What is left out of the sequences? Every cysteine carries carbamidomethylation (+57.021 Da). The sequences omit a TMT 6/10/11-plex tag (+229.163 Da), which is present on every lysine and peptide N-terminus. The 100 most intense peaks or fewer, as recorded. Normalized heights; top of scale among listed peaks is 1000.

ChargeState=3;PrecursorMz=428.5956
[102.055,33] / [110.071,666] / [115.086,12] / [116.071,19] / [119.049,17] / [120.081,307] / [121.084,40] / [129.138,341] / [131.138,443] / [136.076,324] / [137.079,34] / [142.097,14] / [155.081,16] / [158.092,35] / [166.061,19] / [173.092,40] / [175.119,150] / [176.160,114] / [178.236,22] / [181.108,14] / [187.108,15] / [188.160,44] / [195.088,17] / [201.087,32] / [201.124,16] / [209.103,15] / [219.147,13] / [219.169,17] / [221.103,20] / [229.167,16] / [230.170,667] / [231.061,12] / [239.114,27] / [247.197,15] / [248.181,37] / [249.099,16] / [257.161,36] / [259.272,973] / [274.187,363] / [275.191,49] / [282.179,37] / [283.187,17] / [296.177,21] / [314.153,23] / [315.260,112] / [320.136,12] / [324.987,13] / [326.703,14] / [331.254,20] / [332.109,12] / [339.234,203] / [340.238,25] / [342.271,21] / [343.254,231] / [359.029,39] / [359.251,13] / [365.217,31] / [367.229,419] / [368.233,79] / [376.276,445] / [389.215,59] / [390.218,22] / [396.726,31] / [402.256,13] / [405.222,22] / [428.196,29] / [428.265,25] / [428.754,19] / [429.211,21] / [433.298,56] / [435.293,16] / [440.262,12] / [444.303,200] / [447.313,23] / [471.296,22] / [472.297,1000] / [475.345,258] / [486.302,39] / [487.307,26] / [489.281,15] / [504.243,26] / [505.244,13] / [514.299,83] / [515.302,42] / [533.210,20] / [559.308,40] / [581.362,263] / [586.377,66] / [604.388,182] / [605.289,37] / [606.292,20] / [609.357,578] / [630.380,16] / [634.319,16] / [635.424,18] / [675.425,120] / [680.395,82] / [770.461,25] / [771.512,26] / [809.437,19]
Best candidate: IEHAEVK (near certain, 99%)
Mods: only the fixed ones
Chemical formula: C52[13C]8H100N12[15N]2O16
Theoretical neutral mass: 1282.7651 Da
Precursor mass error: -0.1 ppm
Organism: Bacillus subtilis
Observed mass: 1282.765 Da
Annotated peaks:
immonium E: 102.055
immonium H: 110.071
reporter: 129.138
reporter: 131.138
internal AE-CO: 173.092
internal HA-CO: 181.108
internal AE: 201.087
internal HA: 209.103
intact tag: 230.170
b3-H2O++: 296.177
a1: 315.260
b1: 343.254
y1-NH3: 359.251
y1: 376.276
b5++: 405.222
a2: 444.303
b2: 472.297
y2: 475.345
a3: 581.362
y3-H2O: 586.377
y3: 604.388
b3: 609.357
y4: 675.425
b4: 680.395
b5: 809.437

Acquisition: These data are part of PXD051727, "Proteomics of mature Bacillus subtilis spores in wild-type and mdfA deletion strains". Sample origin: Bacillus subtilis PY79. Sample details: strain: PY79; material: mature spores; extract: high pH reversed-phase peptide fraction; fraction: 2. Proteolytic enzyme: trypsin. Instrument: Orbitrap Fusion.